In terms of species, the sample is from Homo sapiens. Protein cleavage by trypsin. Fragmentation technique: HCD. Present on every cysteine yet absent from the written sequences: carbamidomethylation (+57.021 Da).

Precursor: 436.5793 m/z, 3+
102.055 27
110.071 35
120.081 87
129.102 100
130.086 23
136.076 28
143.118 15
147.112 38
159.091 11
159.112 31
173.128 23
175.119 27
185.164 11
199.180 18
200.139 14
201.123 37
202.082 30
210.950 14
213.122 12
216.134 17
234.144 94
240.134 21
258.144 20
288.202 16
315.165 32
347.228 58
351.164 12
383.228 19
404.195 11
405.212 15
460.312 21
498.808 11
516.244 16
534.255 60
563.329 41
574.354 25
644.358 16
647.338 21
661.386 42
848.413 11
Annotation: 147.112: y(1); 234.144: y(2); 347.228: y(3); 460.312: y(4); 574.354: y(5); 661.386: y(6); 258.144: b(2); 405.212: b(3); 534.255: b(4); 647.338: b(5); 848.413: b(7); 129.102: y(1)-H2O; 130.086: y(1)-NH3; 216.134: y(2)-H2O; 644.358: y(6)-NH3; 240.134: b(2)-H2O; 516.244: b(4)-H2O; 315.165: b(5)-H2O++; 173.128: internal IS-CO; 201.123: internal IS; 202.082: internal SN; 102.055: immonium E; 120.081: immonium F
First choice: KEFEISNLISK
Confidence: confident, 99%
Mods: none | Molecular formula: C59H98N14O19 | Error: +2.1 ppm | Share of listed intensity explained: 72% | Backbone bonds with an ion: 9 of 10 | Species: Homo sapiens | Order not shown by the fragments: K1-E2